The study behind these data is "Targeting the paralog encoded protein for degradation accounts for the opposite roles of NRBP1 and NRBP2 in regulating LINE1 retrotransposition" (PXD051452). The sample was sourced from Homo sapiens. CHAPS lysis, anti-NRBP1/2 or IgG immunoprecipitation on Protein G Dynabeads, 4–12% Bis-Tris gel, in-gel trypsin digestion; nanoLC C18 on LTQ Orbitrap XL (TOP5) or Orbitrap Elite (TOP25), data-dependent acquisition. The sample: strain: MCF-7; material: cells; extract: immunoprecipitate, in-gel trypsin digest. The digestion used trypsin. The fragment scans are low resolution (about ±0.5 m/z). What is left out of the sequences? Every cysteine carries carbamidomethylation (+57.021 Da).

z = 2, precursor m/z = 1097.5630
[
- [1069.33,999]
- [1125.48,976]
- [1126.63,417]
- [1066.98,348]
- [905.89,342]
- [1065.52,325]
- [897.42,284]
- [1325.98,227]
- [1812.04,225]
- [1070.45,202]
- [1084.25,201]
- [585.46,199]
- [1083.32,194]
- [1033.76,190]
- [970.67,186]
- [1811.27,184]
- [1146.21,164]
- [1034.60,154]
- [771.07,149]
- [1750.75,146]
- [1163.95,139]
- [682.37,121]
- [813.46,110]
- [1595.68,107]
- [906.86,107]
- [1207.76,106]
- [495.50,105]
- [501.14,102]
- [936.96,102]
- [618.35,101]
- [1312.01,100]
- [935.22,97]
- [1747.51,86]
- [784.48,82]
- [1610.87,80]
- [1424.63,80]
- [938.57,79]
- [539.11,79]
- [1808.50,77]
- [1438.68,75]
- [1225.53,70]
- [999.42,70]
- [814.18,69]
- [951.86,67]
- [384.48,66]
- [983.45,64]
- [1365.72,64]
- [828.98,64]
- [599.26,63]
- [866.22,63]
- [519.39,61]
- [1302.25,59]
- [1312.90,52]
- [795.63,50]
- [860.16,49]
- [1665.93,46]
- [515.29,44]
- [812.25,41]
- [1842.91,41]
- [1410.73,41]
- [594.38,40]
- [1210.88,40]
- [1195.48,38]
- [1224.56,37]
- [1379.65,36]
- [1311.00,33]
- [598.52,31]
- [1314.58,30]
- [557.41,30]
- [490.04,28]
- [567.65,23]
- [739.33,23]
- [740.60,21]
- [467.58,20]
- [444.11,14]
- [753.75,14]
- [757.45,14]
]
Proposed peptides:
#1 RNLPVNFEVARESGPPHM[Oxidation]K [low, 60%]
Neutral mass: 2193.111 Da
Assignments:
682.37,y6
1125.48,y10
1224.56,y11 +V
905.89,y16++
384.48,b3 +RNL
970.67,b8
1069.33,b9 +V
1207.76,y11-NH3
813.46,a7
1070.45,b9 iso1
1126.63,y10 iso1